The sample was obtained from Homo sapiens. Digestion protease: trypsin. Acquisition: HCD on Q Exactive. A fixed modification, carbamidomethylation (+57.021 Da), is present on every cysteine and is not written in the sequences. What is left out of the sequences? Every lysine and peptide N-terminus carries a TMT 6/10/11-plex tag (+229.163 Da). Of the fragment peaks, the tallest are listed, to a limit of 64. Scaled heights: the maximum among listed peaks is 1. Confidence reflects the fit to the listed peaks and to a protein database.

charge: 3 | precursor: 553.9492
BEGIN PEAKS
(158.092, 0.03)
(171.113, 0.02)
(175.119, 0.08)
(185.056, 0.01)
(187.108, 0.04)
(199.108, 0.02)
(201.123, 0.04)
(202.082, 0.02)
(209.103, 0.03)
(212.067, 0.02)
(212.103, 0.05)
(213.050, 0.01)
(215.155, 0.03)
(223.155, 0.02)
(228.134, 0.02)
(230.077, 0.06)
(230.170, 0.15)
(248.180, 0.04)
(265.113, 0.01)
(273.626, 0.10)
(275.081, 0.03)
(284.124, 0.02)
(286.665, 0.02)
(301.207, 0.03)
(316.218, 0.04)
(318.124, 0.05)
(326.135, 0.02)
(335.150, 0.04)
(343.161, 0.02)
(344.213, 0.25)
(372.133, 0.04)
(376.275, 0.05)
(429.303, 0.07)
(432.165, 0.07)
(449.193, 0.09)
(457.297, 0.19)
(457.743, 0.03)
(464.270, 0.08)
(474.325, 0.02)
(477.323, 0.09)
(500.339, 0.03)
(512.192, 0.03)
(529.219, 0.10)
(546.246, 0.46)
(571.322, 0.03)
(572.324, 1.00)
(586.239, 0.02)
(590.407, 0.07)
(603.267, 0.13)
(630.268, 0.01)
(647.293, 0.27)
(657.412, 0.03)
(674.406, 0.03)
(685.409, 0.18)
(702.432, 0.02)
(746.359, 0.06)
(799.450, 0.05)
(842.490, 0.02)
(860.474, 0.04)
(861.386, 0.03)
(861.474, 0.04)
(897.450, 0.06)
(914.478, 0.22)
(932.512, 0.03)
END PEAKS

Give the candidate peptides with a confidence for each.
1. NIDINDVTPNCR (0.99)

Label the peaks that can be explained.
y1-NH3 158.092
int TP-CO 171.113
y1 175.119
int TP 199.108
int VT 201.123
int ND-CO 202.082
int PN 212.103
int IN 228.134
int ND 230.077
whole tag 230.170
y4-NH3(2+) 265.113
y4(2+) 273.626
int NC 275.081
a1 316.218
y2-NH3 318.124
y2 335.150
int DIN 343.161
b1 344.213
int PNC 372.133
a2 429.303
y3-NH3 432.165
y3 449.193
b2 457.297
y4-NH3 529.219
y4 546.246
b3 572.324
y5-NH3 630.268
y5 647.293
a4 657.412
b4 685.409
y6 746.359
b5 799.450
y7 861.386
b6-NH3 897.450
b6 914.478

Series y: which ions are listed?
y1, y2, y3, y4, y5, y6 and y7.

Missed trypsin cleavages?
No site was missed.

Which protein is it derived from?
26S proteasome regulatory subunit 8 (PSMC5, P62195), residues 102 to 113.